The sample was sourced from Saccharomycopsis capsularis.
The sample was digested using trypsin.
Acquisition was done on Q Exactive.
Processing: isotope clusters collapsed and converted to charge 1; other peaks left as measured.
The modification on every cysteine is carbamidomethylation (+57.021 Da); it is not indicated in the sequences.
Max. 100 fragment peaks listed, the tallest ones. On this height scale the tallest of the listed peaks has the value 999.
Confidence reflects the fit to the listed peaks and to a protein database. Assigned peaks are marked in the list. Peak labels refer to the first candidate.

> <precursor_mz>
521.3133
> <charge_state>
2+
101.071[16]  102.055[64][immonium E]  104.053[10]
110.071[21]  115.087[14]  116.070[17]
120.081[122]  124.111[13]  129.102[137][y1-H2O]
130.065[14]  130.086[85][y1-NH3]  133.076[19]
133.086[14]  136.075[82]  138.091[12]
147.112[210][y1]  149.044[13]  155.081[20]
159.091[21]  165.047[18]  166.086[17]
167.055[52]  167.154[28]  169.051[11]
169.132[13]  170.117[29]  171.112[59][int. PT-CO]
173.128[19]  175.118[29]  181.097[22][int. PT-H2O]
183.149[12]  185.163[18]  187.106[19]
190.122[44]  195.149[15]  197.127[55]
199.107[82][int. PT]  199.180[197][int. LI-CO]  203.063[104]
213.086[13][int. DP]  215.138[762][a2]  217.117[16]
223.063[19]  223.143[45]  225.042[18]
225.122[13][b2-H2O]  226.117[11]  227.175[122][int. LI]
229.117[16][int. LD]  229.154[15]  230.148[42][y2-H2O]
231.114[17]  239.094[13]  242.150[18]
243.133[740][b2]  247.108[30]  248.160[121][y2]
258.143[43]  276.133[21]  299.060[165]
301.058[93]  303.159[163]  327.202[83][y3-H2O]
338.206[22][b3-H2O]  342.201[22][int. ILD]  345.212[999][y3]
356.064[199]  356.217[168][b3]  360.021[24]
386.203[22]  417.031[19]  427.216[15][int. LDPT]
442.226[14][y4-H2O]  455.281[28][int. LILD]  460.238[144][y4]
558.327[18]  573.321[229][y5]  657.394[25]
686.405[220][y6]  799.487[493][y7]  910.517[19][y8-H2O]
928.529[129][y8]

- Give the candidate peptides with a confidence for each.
  IELILDPTK
Probability: 0.99

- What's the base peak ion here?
  The peak at m/z 345.212 is the ion y3, which here means the last 3 residues (PTK), charge 1+.

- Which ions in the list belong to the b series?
  b2 and b3.

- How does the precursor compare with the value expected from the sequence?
  From the calculated m/z, 521.3132, an error of +0.3 ppm follows.

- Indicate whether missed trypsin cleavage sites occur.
  None were missed.